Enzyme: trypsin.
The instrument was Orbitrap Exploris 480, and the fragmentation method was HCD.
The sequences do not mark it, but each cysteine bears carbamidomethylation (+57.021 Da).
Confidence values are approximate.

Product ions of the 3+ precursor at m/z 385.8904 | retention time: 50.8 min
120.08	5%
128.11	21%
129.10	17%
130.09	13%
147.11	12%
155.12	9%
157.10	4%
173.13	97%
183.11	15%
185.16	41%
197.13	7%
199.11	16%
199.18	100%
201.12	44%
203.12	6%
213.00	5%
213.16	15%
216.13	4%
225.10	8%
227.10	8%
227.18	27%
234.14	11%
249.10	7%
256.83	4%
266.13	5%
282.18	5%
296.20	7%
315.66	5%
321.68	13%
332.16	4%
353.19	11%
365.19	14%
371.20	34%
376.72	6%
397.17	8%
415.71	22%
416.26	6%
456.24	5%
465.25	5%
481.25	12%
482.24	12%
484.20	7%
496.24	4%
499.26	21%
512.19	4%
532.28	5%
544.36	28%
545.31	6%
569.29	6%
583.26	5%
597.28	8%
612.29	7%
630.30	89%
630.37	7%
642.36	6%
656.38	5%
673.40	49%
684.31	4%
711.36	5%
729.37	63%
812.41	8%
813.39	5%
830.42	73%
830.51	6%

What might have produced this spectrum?
* LLVTVMQHSK, 99%

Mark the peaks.
129.10 → y1-H2O
130.09 → y1-NH3
147.11 → y1
173.13 → int. VT-CO
183.11 → int. VT-H2O
185.16 → int. LV-CO
199.18 → a2
201.12 → int. VT
213.16 → int. LV
216.13 → y2-H2O
225.10 → int. HS
227.18 → b2
234.14 → y2
266.13 → int. QH
315.66 → y5 2+
332.16 → int. TVM
353.19 → y3-H2O
365.19 → y6 2+
371.20 → y3
397.17 → int. MQH
415.71 → y7 2+
456.24 → y8-H2O 2+
465.25 → y8 2+
481.25 → y4-H2O
482.24 → y4-NH3
484.20 → int. MQHS
496.24 → int. VMQH
499.26 → y4
612.29 → y5-H2O
630.30 → y5
711.36 → y6-H2O
729.37 → y6
812.41 → y7-H2O
813.39 → y7-NH3
830.42 → y7

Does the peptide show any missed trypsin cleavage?
The peptide contains none.